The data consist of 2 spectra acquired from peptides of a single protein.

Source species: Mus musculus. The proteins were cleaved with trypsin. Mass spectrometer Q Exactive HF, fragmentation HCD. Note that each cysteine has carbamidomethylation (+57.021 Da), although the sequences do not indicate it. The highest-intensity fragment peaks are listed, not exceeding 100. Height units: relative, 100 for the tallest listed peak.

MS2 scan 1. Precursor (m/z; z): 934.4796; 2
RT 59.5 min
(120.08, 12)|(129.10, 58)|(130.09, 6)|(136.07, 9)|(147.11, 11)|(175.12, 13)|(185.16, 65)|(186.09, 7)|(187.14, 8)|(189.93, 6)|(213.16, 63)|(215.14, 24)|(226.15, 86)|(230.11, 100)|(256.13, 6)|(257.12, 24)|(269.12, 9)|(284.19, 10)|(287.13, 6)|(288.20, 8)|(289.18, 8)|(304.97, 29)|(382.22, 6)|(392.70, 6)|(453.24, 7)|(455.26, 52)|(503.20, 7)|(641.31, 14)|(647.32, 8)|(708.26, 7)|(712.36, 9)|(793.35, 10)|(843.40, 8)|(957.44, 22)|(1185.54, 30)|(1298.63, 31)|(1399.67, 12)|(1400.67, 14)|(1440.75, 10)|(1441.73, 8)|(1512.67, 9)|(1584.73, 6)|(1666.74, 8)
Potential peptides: {"VLAGQTLDINMAGEPKPN": "very high"}
Matched peaks: 230.11 [y2], 226.15 [int PK], 185.16 [a2], 213.16 [b2], 455.26 [y4], 1298.63 [y12], 1185.54 [y11], 257.12 [int AGQ], 215.14 [int TL], 957.44 [y9], 1400.67 [y13 M+1], 641.31 [y6], 1399.67 [y13], 284.19 [b3], 712.36 [y7], 269.12 [int GQT-H2O], 843.40 [y8], 187.14 [int TL-CO], 186.09 [int GQ], 287.13 [int GQT]

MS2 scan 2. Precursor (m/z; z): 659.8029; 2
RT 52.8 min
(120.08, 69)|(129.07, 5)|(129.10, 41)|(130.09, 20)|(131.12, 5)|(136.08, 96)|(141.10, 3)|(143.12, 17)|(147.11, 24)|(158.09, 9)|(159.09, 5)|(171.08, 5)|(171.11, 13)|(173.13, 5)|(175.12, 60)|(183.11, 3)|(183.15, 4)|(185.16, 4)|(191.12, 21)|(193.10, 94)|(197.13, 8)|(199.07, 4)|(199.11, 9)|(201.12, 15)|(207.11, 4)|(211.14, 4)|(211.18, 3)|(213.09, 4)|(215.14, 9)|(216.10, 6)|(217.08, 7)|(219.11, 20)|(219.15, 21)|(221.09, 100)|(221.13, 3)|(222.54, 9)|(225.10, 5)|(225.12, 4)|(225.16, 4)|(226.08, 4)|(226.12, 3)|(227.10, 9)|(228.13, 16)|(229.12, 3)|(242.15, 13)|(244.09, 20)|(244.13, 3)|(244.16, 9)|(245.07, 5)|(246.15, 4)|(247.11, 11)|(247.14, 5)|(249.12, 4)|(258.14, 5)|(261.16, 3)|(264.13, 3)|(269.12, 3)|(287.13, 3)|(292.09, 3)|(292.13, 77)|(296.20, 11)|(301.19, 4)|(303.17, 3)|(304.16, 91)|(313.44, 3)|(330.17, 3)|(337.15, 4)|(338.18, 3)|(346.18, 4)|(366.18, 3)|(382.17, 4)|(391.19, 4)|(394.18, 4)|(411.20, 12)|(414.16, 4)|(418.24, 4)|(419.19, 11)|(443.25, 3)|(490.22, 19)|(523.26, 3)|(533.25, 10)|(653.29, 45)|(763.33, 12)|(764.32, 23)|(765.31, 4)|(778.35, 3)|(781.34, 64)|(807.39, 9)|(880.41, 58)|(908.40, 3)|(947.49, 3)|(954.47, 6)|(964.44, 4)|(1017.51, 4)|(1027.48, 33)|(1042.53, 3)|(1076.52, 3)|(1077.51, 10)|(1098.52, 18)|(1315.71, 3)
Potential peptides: {"GYAFVQYAN(+0.98)ER": "very high"}
Matched peaks: 221.09 [b2], 136.08 [Imm-Y], 193.10 [a2], 304.16 [y2], 292.13 [b3], 120.08 [Imm-F], 781.34 [y6], 175.12 [y1], 880.41 [y7], 653.29 [y5], 1027.48 [y8], 764.32 [y6-NH3], 191.12 [int AF-CO], 219.15 [int FV-CO], 219.11 [int AF], 490.22 [y4], 1098.52 [y9], 228.13 [int VQ], 763.33 [y6-H2O], 419.19 [y3], 158.09 [y1-NH3], 217.08 [int N(+0.98)E-CO], 247.14 [int FV], 245.07 [int N(+0.98)E], 382.17 [y6-H2O++], 391.19 [int VQY], 264.13 [a3], 287.13 [y2-NH3]

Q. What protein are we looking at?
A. RNA-binding protein Raly (Raly, Q64012).

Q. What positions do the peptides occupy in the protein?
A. GYAFVQYANER (56-66), VLAGQTLDINMAGEPKPN (79-96).

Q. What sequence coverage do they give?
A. The peptides include 29 of the 312 residues of the protein (9%).